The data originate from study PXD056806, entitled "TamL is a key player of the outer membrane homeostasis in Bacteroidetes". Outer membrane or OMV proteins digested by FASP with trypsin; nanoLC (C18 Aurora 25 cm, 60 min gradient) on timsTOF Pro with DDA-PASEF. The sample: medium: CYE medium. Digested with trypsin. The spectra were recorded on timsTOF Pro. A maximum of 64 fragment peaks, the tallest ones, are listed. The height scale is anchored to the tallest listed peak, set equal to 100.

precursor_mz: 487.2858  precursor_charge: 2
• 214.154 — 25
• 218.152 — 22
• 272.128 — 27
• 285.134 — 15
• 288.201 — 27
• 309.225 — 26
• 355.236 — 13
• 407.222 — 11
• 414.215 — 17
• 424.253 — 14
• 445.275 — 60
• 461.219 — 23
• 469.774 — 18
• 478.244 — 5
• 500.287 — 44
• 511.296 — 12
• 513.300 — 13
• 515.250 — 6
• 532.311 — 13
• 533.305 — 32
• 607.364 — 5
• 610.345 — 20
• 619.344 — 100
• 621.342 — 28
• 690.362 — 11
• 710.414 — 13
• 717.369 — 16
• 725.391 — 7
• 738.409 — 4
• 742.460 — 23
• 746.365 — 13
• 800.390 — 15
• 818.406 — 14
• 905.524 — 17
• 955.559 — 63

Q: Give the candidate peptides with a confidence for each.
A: QLLSSLNAK
Conf.: firm

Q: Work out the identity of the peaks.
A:
214.15  a2
218.15  y2
355.24  b3
424.25  b4-H2O
445.28  y4
532.31  y5
619.34  y6